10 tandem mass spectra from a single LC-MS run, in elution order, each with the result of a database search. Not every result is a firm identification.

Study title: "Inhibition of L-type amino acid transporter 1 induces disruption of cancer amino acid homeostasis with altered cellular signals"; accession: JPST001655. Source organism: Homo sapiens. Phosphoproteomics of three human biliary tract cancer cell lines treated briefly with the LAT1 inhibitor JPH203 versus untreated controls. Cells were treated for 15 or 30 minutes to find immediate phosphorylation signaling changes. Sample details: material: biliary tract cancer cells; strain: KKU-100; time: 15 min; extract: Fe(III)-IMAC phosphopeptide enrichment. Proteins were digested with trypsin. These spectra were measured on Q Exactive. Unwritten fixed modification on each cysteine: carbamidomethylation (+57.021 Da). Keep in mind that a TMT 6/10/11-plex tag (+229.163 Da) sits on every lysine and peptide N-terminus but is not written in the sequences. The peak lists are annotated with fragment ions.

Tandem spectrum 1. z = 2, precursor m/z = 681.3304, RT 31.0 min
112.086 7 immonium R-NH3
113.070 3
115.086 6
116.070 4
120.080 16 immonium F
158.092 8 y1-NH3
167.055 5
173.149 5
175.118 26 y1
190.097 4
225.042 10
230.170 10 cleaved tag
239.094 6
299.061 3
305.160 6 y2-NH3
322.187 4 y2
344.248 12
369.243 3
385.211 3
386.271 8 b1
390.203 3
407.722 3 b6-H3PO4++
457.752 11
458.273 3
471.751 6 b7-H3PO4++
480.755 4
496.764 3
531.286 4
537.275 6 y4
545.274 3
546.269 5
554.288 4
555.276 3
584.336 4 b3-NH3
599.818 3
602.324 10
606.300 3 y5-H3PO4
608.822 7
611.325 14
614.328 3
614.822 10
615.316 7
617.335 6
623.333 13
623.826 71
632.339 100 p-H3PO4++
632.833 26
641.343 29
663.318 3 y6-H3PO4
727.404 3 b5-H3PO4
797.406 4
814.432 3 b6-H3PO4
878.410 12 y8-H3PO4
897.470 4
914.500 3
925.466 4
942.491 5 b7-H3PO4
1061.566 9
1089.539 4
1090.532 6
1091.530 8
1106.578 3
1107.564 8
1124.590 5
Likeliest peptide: RSQGS[+79.9663]SQFR
Estimated confidence: good, 95%

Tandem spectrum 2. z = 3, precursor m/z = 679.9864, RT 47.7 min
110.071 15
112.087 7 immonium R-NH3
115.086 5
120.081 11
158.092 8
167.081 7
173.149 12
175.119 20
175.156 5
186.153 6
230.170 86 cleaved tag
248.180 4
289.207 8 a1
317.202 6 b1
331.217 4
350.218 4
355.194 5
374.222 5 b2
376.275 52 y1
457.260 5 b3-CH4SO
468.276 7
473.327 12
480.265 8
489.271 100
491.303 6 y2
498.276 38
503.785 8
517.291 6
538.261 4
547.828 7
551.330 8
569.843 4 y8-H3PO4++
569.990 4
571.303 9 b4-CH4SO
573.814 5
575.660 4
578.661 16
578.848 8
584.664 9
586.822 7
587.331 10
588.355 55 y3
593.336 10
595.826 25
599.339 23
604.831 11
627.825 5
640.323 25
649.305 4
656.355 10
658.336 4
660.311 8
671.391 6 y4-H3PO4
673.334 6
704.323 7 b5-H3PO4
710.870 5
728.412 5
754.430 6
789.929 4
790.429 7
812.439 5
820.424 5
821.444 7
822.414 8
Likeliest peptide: SGM[+15.9949]NS[+79.9663]PLRTT[+79.9663]PDK
Estimated confidence: good, 85%
Close rivals: SGM[+15.9949]NS[+79.9663]PLRT[+79.9663]TPDK, speculative, 10%
These differ only in where the modification sits.

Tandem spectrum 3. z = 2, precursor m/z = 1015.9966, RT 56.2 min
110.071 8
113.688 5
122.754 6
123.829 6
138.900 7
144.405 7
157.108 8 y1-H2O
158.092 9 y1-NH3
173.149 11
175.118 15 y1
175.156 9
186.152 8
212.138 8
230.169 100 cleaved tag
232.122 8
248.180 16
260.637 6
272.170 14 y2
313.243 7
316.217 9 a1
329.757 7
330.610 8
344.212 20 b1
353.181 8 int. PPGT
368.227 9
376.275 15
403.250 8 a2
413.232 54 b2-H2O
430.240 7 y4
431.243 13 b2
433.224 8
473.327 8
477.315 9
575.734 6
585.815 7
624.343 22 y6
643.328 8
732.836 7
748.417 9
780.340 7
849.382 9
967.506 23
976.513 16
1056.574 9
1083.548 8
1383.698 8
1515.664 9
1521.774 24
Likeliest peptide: NSPNNIS[+79.9663]GISNPPGTPR
Estimated confidence: tentative, 55%
Close rivals: NSPNNISGIS[+79.9663]NPPGTPR, speculative, 20%; NS[+79.9663]PNNISGISNPPGTPR, speculative, 15%
These differ only in where the modification sits.

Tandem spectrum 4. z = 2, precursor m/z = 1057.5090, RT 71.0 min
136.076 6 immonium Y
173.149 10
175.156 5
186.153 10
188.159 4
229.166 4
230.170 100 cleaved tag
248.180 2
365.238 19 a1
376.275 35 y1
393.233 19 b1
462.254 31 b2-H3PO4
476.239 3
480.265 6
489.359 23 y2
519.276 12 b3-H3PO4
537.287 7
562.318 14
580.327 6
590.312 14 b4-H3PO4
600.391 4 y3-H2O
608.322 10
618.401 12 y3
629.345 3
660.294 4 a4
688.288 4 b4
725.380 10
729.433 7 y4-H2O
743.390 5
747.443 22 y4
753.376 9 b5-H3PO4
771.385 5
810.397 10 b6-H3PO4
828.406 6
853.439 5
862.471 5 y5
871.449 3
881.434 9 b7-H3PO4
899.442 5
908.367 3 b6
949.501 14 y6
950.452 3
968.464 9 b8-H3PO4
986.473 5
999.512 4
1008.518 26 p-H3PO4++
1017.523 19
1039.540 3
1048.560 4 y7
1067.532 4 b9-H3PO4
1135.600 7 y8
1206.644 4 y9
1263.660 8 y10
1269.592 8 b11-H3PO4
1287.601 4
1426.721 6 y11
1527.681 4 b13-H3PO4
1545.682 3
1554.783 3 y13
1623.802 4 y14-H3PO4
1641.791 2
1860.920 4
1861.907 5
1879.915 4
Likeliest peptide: YS[+79.9663]GAYGASVSDEELK
Estimated confidence: firm, 99%

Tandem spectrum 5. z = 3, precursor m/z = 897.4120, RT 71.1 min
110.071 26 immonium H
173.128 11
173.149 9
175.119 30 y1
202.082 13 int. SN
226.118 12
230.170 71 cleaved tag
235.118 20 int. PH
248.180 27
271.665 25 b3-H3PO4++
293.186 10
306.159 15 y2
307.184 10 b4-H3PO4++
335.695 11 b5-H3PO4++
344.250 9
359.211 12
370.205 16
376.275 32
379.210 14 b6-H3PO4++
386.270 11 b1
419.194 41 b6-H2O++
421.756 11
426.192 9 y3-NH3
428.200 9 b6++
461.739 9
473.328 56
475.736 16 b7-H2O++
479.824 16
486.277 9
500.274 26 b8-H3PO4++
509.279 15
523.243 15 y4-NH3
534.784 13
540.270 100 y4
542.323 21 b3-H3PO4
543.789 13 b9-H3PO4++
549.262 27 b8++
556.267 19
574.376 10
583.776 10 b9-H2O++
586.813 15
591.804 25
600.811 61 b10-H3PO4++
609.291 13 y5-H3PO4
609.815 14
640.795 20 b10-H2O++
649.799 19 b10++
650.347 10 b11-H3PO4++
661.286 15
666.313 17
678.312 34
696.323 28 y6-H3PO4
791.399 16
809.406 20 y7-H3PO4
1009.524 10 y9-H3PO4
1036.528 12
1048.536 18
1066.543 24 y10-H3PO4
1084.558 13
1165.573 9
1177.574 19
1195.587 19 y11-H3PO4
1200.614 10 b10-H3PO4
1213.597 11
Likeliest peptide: RSS[+79.9663]AGSLESNVEGSIISS[+79.9663]PHMR
Estimated confidence: fair, 70%
Close rivals: RS[+79.9663]SAGSLESNVEGSIISS[+79.9663]PHMR, speculative, 25%
These differ only in where the modification sits.

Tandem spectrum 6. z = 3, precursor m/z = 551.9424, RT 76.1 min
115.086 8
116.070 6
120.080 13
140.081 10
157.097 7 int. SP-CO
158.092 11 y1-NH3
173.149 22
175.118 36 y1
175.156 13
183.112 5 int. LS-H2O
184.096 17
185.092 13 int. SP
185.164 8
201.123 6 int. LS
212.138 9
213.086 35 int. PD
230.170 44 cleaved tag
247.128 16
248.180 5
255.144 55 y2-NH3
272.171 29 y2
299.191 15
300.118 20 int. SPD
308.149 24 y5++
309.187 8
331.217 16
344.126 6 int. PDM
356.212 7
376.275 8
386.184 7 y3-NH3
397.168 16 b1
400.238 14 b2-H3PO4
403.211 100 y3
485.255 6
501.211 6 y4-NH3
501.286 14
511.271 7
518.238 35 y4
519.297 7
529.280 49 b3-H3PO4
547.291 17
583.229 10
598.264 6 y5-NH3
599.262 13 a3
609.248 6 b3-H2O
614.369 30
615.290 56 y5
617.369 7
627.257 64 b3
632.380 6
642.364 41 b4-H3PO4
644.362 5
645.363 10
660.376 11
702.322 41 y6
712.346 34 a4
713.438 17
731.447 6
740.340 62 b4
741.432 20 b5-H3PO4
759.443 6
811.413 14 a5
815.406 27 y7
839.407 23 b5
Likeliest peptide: S[+79.9663]TELVLSPDMPR
Estimated confidence: firm, 98%

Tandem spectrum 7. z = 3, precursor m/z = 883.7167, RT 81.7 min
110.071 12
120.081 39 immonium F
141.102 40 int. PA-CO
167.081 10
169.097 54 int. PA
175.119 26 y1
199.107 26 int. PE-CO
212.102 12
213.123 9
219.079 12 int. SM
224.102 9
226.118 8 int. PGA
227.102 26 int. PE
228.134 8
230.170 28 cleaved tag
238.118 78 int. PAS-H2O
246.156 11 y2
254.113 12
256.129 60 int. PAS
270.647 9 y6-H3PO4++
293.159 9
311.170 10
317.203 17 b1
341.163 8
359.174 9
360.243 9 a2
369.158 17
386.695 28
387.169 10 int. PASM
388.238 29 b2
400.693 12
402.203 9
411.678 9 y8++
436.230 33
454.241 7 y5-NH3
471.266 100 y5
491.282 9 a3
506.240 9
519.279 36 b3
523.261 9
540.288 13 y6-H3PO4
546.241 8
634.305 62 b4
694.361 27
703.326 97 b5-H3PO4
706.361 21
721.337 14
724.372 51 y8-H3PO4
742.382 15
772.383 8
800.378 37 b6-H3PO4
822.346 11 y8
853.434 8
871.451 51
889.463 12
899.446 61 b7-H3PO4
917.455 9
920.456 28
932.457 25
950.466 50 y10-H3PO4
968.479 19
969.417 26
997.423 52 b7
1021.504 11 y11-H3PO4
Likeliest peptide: SAMDS[+79.9663]PVPASMFAPEPSS[+79.9663]PGAAR
Estimated confidence: good, 95%

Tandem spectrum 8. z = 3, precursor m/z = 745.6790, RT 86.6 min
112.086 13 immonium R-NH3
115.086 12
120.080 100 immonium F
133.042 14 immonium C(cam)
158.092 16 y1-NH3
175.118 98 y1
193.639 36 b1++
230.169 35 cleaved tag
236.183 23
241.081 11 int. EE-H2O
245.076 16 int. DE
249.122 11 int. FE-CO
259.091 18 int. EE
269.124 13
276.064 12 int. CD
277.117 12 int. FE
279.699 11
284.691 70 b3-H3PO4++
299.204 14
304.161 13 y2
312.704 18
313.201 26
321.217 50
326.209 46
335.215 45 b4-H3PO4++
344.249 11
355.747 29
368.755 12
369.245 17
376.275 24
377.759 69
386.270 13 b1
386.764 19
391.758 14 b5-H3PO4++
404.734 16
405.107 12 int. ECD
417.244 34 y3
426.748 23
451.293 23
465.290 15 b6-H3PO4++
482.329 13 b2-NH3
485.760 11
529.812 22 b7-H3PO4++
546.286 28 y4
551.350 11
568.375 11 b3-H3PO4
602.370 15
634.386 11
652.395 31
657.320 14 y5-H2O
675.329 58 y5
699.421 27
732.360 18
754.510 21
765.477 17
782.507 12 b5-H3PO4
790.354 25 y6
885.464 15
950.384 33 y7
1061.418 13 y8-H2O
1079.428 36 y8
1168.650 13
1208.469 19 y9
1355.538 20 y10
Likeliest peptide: RLS[+79.9663]TIFEECDEELER
Estimated confidence: good, 95%

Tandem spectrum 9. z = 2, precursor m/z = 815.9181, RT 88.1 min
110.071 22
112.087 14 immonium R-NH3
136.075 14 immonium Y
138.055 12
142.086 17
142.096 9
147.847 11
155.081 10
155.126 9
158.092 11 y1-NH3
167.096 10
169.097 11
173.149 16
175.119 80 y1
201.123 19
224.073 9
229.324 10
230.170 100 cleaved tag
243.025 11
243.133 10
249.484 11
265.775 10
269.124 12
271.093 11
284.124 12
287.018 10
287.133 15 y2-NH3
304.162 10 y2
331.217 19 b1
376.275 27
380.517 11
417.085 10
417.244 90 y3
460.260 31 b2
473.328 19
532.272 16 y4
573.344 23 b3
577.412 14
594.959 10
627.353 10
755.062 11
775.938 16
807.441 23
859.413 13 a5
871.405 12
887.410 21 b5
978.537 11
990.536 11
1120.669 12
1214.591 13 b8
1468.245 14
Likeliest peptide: TELY[+79.9663]AVIDIER
Estimated confidence: firm, 99%

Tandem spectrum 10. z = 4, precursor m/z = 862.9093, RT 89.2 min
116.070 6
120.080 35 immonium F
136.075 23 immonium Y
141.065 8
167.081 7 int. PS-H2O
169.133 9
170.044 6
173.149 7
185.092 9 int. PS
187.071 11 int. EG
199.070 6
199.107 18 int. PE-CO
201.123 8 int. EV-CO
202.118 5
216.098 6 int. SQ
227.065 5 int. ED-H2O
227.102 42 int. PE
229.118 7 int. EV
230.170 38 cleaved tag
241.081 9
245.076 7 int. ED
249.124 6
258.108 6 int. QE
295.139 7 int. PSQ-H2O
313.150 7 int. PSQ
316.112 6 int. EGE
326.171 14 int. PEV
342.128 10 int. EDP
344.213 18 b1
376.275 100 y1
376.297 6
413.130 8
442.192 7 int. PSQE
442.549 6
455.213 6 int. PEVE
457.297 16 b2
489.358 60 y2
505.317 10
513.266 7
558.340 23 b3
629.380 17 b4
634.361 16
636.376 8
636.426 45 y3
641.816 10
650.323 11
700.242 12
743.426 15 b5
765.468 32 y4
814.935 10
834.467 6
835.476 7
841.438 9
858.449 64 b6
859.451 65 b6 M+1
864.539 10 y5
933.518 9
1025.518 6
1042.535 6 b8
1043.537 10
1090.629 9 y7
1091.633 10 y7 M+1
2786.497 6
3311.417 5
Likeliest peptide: NLTANDPSQEYVAS[+79.9663]EGEEDPEVEFLK
Estimated confidence: tentative, 55%
Close rivals: NLTANDPSQEY[+79.9663]VASEGEEDPEVEFLK, tentative, 45%
These differ only in where the modification sits.